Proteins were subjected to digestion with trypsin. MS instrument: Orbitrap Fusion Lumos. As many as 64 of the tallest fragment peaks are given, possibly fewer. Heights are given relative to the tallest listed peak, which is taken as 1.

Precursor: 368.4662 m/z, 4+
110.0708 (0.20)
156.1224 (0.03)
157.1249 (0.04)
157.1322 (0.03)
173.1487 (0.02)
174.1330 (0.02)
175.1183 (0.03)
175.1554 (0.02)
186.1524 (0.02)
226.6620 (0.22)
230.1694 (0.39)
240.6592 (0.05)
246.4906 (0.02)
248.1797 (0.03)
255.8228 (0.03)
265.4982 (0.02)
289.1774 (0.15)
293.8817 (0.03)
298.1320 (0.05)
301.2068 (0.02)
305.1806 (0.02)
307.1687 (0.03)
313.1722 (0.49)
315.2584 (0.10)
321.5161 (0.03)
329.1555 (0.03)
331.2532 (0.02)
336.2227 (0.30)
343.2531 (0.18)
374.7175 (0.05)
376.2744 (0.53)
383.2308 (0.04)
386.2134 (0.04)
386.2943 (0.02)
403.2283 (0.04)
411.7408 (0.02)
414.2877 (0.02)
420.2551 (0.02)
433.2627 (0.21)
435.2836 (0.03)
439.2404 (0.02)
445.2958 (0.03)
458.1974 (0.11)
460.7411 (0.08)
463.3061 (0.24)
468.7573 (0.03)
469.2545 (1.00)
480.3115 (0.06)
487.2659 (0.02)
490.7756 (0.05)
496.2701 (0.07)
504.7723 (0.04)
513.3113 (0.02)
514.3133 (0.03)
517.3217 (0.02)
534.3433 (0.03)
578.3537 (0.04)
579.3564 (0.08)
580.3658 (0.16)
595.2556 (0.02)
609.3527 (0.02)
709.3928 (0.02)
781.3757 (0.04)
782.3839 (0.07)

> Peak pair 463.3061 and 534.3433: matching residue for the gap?
The gap comes to 71.0372. The residue that fits is alanine (A), residue mass 71.0371.

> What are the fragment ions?
immonium H = 110.0708; tag ion = 230.1694; b2^2 = 240.6592; b4^3 = 255.8228; b3^2 = 305.1806; b6^3 = 313.1722; a1 = 315.2584; int(RGD) = 329.1555; b1 = 343.2531; b4-NH3^2 = 374.7175; y1 = 376.2744; b4^2 = 383.2308; b5-NH3^2 = 403.2283; b5^2 = 411.7408; y2-H2O = 445.2958; int(ERGD) = 458.1974; b6-NH3^2 = 460.7411; y2 = 463.3061; b6^2 = 469.2545; b2 = 480.3115; y7-H2O^2 = 487.2659; y7^2 = 496.2701; b7^2 = 504.7723; y3-NH3 = 517.3217; y3 = 534.3433; b3 = 609.3527

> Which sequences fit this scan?
[TMT6plex]-LHERGDASK[TMT6plex] [confident]

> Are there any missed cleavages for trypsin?
1 skipped, after R4.

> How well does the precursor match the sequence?
Referenced to the computed m/z of 368.4662, the error is 0.0 ppm.

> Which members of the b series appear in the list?
b1, b2, b3, b4, b5, b6 and b7.

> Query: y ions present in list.
y1, y2, y3 and y7.